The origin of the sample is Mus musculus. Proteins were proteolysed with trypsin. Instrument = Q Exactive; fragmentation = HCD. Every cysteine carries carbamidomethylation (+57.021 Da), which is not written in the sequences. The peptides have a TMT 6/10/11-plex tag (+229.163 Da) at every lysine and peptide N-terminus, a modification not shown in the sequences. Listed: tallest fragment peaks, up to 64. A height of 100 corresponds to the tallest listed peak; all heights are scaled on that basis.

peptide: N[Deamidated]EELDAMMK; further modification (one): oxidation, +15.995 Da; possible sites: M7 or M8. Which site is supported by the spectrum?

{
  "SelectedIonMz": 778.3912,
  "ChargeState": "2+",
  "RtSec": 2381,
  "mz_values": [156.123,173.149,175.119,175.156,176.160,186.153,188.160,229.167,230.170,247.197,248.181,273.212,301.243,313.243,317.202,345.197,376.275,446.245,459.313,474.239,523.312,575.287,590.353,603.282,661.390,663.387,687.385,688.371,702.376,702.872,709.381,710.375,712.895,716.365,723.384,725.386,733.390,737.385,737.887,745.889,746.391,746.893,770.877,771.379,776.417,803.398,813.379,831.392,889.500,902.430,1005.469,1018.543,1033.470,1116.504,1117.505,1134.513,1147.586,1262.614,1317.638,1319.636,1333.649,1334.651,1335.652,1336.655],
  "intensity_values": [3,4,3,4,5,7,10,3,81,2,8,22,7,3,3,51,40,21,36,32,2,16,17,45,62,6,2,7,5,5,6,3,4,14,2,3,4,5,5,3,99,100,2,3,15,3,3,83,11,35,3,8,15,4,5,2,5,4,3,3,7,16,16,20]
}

With the modification at M8, the peptide reads N[Deamidated]EELDAMM[Oxidation]K. The assignment to M8 agrees with y2 at 523.312 and b7 at 1033.470, while the assignment to M7 does not.

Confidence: 0.99
Peak identities: tag ion 230.17; a1 317.20; b1 345.20; y1 376.28; a2 446.25; y2-64 459.31; b2 474.24; y2 523.31; a3 575.29; y3-64 590.35; b3 603.28; y4-64 661.39; a4 688.37; b4 716.37; y4 725.39; prec-64^2+ 746.39; prec-64^2+ isotope 746.89; y5-64 776.42; a5 803.40; b5-18 813.38; b5 831.39; y6-64 889.50; b6 902.43; a7 1005.47; y7-64 1018.54; b7 1033.47; b8-64 1116.50; b8-64 isotope 1117.51; y8-64 1147.59